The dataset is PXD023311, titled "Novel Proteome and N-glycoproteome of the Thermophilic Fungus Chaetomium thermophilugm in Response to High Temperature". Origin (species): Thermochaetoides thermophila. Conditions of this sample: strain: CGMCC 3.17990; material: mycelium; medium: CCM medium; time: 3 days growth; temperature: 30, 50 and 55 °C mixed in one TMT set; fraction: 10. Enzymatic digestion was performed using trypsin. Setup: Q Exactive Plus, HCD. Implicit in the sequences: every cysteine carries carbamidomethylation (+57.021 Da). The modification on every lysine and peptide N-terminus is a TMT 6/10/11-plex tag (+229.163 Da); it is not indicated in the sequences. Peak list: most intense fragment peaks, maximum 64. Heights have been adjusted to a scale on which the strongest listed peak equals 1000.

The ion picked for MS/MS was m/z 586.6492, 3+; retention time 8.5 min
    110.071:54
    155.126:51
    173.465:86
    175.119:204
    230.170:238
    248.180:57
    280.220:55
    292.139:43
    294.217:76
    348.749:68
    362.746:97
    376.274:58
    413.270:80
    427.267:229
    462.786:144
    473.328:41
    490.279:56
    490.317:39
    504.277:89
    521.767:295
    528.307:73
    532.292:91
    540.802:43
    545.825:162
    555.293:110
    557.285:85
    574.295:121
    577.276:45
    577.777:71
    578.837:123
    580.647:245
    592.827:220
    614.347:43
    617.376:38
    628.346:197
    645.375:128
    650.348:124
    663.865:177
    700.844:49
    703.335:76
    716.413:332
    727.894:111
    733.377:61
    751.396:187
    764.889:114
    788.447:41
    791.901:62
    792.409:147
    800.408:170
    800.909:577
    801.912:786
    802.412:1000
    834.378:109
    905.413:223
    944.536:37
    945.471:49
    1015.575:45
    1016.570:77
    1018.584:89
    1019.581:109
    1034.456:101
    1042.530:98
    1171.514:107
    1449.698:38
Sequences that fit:
1) KHEAMEAAQER, probability 0.99
Mods: only the fixed ones | Molecular formula: C68[13C]8H126N20[15N]2O23S | Calculated mass: 1756.9296 Da | Precursor error: -2.2 ppm | Explained intensity: 33% | Observed mass: 1756.926 Da | Residues whose order the peaks leave open: none
Ion assignments: {"H immonium": 110.071, "y1+": 175.119, "whole tag": 230.170, "b1++": 294.217, "b2++": 362.746, "b3++": 427.267, "b4++": 462.786, "b5++": 528.307, "y5+": 574.295, "precursor-H2O+++": 580.647, "b6++": 592.827, "b7++": 628.346, "b8++": 663.865, "y6+": 703.335, "b9++": 727.894, "b10++": 792.409, "y7+": 834.378, "y8+": 905.413, "y9+": 1034.456, "y10+": 1171.514}